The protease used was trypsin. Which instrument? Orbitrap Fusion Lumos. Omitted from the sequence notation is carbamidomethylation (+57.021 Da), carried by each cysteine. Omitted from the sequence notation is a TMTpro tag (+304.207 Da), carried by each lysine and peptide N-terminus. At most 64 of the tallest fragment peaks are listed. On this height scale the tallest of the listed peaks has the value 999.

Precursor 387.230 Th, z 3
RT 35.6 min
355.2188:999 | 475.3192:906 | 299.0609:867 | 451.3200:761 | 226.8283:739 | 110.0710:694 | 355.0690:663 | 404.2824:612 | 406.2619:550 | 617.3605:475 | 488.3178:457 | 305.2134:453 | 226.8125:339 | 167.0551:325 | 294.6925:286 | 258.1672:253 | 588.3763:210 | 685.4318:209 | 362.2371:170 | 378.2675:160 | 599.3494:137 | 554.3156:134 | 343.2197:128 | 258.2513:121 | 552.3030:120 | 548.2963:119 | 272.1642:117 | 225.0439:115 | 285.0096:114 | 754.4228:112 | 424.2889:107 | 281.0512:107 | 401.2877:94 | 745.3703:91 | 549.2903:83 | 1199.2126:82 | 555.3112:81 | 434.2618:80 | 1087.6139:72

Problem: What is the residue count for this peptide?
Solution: 7 amino acid residues.

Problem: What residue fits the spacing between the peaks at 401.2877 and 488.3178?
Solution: The match is serine (S): gap 87.0301, residue mass 87.0320.

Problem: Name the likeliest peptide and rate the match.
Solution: THESILR
Chance of being right: 0.95

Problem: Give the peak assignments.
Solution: 401.29 = y(3) | 488.32 = y(4) | 617.36 = y(5) | 754.42 = y(6) | 406.26 = b(1) | 272.16 = b(2)(2+) | 599.35 = y(5)-18 | 378.27 = a(1) | 110.07 = imm(H) | 305.21 = intact tag

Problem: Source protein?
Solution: Cys/Met metabolism lyase (PLP-dependent) (Bd1386, Q6MN74), residues 249 to 255.

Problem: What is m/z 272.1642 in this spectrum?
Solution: The peak at m/z 272.1642 is b(2)(2+): the first 2 residues (TH), charge 2+.

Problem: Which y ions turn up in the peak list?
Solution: y3, y4, y5 and y6.

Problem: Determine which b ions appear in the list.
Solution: b1 and b2.